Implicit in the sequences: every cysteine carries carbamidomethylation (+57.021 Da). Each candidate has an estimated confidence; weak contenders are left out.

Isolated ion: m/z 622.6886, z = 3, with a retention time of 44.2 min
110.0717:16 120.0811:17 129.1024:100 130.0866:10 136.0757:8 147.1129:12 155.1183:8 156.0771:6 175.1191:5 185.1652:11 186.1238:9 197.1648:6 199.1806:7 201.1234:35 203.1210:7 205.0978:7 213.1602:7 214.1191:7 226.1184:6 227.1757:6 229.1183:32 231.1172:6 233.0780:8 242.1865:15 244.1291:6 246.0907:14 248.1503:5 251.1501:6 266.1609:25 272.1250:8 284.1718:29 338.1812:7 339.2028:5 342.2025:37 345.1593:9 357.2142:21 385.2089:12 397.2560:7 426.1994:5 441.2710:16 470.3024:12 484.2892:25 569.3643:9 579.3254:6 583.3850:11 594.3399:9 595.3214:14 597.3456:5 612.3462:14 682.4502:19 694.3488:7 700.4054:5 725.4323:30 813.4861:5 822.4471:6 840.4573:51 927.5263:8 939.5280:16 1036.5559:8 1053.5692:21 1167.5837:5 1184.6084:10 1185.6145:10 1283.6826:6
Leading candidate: LKDIIVMNVDLQSIHK
Certainty: 0.99
Calculated monoisotopic mass: 1865.0445 Da; Precursor error: -0.3 ppm; Intensity explained: 84%; From protein: Intermembrane lipid transfer protein VPS13C (VPS13C, Q709C8); Species: Homo sapiens; Order not fixed by the main ion series: L1-K2
What each peak is: Imm-H (110.0717), y1-H2O (129.1024), y1-NH3 (130.0866), y1 (147.1129), internal IV-CO (185.1652), internal NV-CO (186.1238), internal II-CO (199.1806), internal SI (201.1234), internal VM-CO (203.1210), internal IV (213.1602), internal NV (214.1191), internal II (227.1757), internal DI (229.1183), internal VM (231.1172), b2 (242.1865), internal KD (244.1291), internal MN (246.0907), internal IH (251.1501), y2-H2O (266.1609), y2 (284.1718), internal SIH (338.1812), b3-H2O (339.2028), internal DII (342.2025), internal VMN (345.1593), b3 (357.2142), y3 (397.2560), internal DIIV (441.2710), b4 (470.3024), y4 (484.2892), b5 (583.3850), y5-H2O (594.3399), y5-NH3 (595.3214), y5 (612.3462), b6 (682.4502), y6 (725.4323), b7 (813.4861), y7-H2O (822.4471), y7 (840.4573), b8 (927.5263), y8 (939.5280), y9 (1053.5692), y10-NH3 (1167.5837), y10 (1184.6084), y10 isotope (1185.6145), y11 (1283.6826)

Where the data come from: Derived from Homo sapiens. The protease used was trypsin. The spectra were recorded with HCD fragmentation.